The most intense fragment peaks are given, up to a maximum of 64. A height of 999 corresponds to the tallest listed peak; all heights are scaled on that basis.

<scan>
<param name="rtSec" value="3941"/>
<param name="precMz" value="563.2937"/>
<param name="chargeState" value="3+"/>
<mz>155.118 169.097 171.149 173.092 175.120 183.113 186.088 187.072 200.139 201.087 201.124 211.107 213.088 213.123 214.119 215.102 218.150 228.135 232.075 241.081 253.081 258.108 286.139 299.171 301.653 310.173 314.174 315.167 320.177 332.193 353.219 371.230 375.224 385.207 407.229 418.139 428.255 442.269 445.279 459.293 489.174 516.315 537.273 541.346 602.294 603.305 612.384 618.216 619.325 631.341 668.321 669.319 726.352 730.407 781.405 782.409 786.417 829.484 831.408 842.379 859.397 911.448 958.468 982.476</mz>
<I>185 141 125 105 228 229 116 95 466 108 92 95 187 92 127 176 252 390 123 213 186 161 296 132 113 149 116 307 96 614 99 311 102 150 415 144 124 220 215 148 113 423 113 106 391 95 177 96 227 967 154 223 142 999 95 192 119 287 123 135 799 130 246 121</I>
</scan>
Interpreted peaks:
173.092 internal-EA-CO
186.088 internal-NA
187.072 internal-DA
200.139 y2-H2O
201.087 internal-EA
201.124 y2-NH3
213.123 b4-NH3^2+
215.102 internal-VD
218.150 y2
228.135 internal-IN
232.075 internal-AC[+57.0215]
258.108 internal-QE
286.139 internal-VDA
299.171 internal-AIN
301.653 b5^2+
314.174 internal-IEA
315.167 y3-NH3
332.193 y3
353.219 b3-H2O
371.230 b3
385.207 internal-VVDA
418.139 internal-C[+57.0215]QE
428.255 y4-NH3
442.269 b4
445.279 y4
489.174 internal-EAC[+57.0215]Q
516.315 y5
602.294 b5
631.341 y6
730.407 y7
829.484 y8
831.408 a7
842.379 b7-NH3
859.397 b7
958.468 b8
Proposed peptide: KIEAC[+57.0215]QEVVDAINAK (near certain)
Modifications: carbamidomethylation on C5
Calculated monoisotopic mass: 1686.8611 Da
Precursor mass error: -1.1 ppm
Matched intensity: 67%
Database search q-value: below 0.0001
Measured neutral mass: 1686.859 Da
Order not shown by the fragments: K1-E3, Q6-E7, A14-K15

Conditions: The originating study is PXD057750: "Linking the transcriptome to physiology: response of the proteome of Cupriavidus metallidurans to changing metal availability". Biological source: Cupriavidus metallidurans CH34. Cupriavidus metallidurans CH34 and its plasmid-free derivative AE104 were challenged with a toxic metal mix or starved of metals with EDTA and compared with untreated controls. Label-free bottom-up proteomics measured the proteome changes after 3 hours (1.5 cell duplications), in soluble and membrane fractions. Sample conditions: medium: Tris-buffered mineral salt medium with sodium gluconate. Digestion enzyme: trypsin. These are HCD spectra acquired on Orbitrap Exploris 480.